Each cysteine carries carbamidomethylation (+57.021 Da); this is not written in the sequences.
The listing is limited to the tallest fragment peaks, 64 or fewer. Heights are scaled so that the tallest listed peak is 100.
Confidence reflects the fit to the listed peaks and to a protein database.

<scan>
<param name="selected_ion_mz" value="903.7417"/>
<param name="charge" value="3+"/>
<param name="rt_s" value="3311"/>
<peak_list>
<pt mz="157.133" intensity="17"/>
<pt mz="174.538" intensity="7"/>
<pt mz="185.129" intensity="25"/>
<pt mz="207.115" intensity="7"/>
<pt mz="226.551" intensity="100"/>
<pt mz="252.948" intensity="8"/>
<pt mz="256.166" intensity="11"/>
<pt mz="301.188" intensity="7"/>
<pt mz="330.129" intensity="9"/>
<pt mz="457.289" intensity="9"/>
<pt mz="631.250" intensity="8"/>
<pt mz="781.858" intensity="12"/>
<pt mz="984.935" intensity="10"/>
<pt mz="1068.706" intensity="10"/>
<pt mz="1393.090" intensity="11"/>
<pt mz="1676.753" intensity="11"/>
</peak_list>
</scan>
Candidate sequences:
1) ALAEEVEYQDGPDDQGEMFQRPGK | low
Identified fragments: 157.133 is a2+, 185.129 is b2+, 256.166 is b3+, 301.188 is y3+, 330.129 is internal-AEE, 457.289 is y4+

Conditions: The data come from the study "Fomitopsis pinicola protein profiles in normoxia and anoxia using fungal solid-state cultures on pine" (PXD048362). Source organism: Fomitopsis pinicola. The digesting enzyme was trypsin. The experiment used Orbitrap Exploris 480 as its mass spectrometer.